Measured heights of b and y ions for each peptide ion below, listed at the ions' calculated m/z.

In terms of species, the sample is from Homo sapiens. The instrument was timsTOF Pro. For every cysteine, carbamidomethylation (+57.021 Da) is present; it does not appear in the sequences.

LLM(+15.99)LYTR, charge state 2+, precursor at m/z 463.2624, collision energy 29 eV
227.175 [220] "b2"
276.167 [122] "y2"
374.211 [251] "b3"
439.230 [419] "y3"
552.314 [1000] "y4"
699.349 [586] "y5"
812.433 [151] "y6"

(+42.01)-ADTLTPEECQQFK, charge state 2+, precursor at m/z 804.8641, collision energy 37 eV
229.082 [200] "b2"
294.181 [452] "y2"
330.130 [749] "b3"
422.240 [471] "y3"
443.214 [1000] "b4"
544.261 [387] "b5"
550.298 [439] "y4"
710.329 [271] "y5"
839.372 [239] "y6"
968.414 [368] "y7"
1065.467 [1000] "y8"
1166.515 [342] "y9"
1279.599 [329] "y10"

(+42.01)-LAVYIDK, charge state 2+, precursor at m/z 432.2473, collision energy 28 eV
262.140 [1000] "y2"
375.224 [812] "y3"
538.287 [647] "y4"
602.355 [294] "b5"
637.356 [329] "y5"
708.393 [376] "y6"

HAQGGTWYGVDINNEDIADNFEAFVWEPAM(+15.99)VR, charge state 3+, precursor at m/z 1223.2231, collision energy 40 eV
274.187 [321] "y2"
337.162 [387] "b3"
394.183 [254] "b4"
421.223 [470] "y3"
492.260 [829] "y4"
552.253 [160] "b6"
589.313 [1000] "y5"
611.308 [232] "y10(2+)"
718.355 [906] "y6"
738.332 [265] "b7"
757.345 [420] "b14(2+)"
821.866 [332] "b15(2+)"
901.395 [635] "b8"
904.435 [696] "y7"
935.921 [155] "b17(2+)"
958.417 [210] "b9"
971.440 [232] "b18(2+)"
1003.503 [387] "y8"
1028.953 [348] "b19(2+)"
1057.485 [309] "b10"
1085.975 [160] "b20(2+)"
1150.571 [188] "y9"
1159.509 [486] "b21(2+)"
1172.512 [215] "b11"
1192.037 [122] "y20(2+)"
1221.609 [254] "y10"
1224.030 [321] "b22(2+)"
1248.579 [238] "y21(2+)"
1259.549 [72] "b23(2+)"
1285.596 [321] "b12"
1306.092 [337] "y22(2+)"
1333.083 [282] "b24(2+)"
1350.651 [193] "y11"
1382.617 [260] "b25(2+)"
1384.137 [127] "y24(2+)"
1399.639 [66] "b13"
1465.669 [72] "y25(2+)"
1475.657 [332] "b26(2+)"
1540.178 [315] "b27(2+)"

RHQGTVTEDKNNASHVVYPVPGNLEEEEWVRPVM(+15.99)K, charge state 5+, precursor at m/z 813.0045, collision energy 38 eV
290.651 [570] "b5(2+)"
294.148 [160] "y2"
294.167 [185] "b2"
340.185 [335] "b6(2+)"
373.223 [400] "y6(2+)"
390.709 [1000] "b7(2+)"
422.226 [115] "b3"
466.263 [305] "y7(2+)"
479.247 [365] "b4"
490.269 [270] "y4"
512.744 [510] "b9(2+)"
576.791 [230] "b10(2+)"
580.295 [105] "b5"
633.813 [355] "b11(2+)"
646.370 [455] "y5"
659.827 [280] "y10(2+)"
679.363 [315] "b6"
690.834 [125] "b12(2+)"
724.348 [365] "y11(2+)"
745.439 [360] "y6"
769.869 [240] "b14(2+)"
780.411 [210] "b7"
780.890 [510] "y12(2+)"
837.911 [215] "y13(2+)"
838.398 [475] "b15(2+)"
866.422 [450] "y14(2+)"
887.933 [210] "b16(2+)"
909.454 [100] "b8"
914.949 [995] "y15(2+)"
931.518 [320] "y7"
937.467 [535] "b17(2+)"
964.483 [285] "y16(2+)"
1013.009 [345] "y17(2+)"
1018.998 [440] "b18(2+)"
1024.481 [305] "b9"
1060.561 [220] "y8"
1094.541 [255] "y18(2+)"
1117.059 [275] "b20(2+)"
1144.075 [255] "y19(2+)"
1152.576 [260] "b10"
1189.603 [215] "y9"
1318.646 [150] "y10"
1447.689 [190] "y11"

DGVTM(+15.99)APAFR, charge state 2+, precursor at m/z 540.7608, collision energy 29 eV
272.124 [189] "b3"
322.187 [128] "y2"
373.172 [162] "b4"
393.224 [151] "y3"
490.277 [1000] "y4"
520.207 [106] "b5"
561.314 [845] "y5"
591.244 [98] "b6"
688.297 [121] "b7"
708.350 [400] "y6"
809.397 [536] "y7"
908.466 [43] "y8"

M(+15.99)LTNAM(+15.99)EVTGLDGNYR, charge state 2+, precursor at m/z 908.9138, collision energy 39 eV
476.217 [392] "b4"
547.254 [433] "b5"
624.274 [1000] "y5"
694.290 [443] "b6"
794.379 [412] "y7"
823.332 [258] "b7"
895.427 [722] "y8"
922.401 [722] "b8"
1123.538 [474] "y10"
1193.554 [268] "b11"